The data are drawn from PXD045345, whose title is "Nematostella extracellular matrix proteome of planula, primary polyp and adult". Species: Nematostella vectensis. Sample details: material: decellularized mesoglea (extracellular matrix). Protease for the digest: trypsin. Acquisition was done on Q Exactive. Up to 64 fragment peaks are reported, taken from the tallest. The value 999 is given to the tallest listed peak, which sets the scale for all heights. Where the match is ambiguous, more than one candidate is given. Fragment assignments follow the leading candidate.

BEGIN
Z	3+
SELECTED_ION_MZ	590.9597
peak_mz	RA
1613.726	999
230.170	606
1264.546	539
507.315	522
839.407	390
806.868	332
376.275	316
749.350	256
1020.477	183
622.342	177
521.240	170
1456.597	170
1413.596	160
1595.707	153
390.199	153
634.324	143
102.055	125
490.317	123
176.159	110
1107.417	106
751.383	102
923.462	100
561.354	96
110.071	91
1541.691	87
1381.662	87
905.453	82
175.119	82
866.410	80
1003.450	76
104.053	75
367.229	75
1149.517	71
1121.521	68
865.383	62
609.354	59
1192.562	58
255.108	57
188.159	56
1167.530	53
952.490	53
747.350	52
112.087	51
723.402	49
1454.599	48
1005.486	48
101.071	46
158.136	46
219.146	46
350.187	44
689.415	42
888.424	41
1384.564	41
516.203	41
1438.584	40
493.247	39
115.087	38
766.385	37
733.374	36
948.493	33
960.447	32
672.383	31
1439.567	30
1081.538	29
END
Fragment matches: 376.275 y(1), 507.315 y(2), 622.342 y(3), 751.383 y(4), 866.410 y(5), 1381.662 y(9), 390.199 b(1), 521.240 b(2), 634.324 b(3), 749.350 b(4), 905.453 b(5), 1020.477 b(6), 1149.517 b(7), 1264.546 b(8), 733.374 y(4)-H2O, 1005.486 y(6)-NH3, 888.424 b(5)-NH3, 1003.450 b(6)-NH3, 493.247 a(2), 1121.521 a(7), 516.203 internal-DRDE, 102.055 immonium E, 104.053 immonium M, 112.087 immonium R-NH3, 230.170 intact tag
Peptide matches: {"(tmt)-C(cam)MLDRDEDMK(tmt)": "99%"}
PTMs: a TMT 6/10/11-plex tag on the N-terminus, carbamidomethylation on C1 and a TMT 6/10/11-plex tag on K10 | Molecular formula: C66[13C]8H125N17[15N]2O24S3 | Calculated mass: 1769.8516 Da | Precursor error: +3.2 ppm | Share of listed intensity explained: 50% | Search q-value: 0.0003 | Source protein: Aldehyde oxidase/xanthine dehydrogenase a/b hammerhead domain-containing protein (NEMVEDRAFT_v1g246845, A7SQY6) | Measured neutral mass: 1769.857 Da